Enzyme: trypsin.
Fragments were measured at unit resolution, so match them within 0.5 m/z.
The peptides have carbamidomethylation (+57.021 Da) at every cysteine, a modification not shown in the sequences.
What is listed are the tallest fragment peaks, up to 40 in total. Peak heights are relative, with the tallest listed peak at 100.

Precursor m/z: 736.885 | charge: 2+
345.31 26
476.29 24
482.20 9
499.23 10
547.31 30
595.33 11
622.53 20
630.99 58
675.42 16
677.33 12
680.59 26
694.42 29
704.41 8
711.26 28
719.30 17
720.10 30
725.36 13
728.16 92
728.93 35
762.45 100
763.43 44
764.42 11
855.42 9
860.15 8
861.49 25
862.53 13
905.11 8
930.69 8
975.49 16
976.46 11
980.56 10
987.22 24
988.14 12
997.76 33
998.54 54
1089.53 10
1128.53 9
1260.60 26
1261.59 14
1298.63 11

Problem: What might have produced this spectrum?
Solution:
1. IVGNNNVSQAMAVR: 99%

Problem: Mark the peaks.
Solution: 345.31 is y3 +AVR | 476.29 is y4 +M | 547.31 is y5 +A | 675.42 is y6 +Q | 762.45 is y7 +S | 861.49 is y8 +V | 975.49 is y9 +N | 1089.53 is y10 +N | 1260.60 is y12 +GN | 630.99 is y12++ | 680.59 is y13++ +V | 711.26 is b7 | 1128.53 is b11 | 1298.63 is b13 +AV | 595.33 is b6-NH3 | 694.42 is b7-NH3 | 980.56 is b10-NH3 | 728.16 is precursor-H2O++ | 763.43 is y7 13C | 862.53 is y8 13C | 976.46 is y9 13C | 1261.59 is y12 13C

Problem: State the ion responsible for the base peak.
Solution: m/z 762.45 is y7: the last 7 residues (SQAMAVR), charge 1+.

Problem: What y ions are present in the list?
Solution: y3, y4, y5, y6, y7, y8, y9, y10, y12 and y13.

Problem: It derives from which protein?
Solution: D-lactate dehydrogenase (cytochrome) (A0A8W8JWI1), residues 46 to 59 (other genes whose proteins hold it: 1).

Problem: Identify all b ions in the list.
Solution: b7, b11 and b13.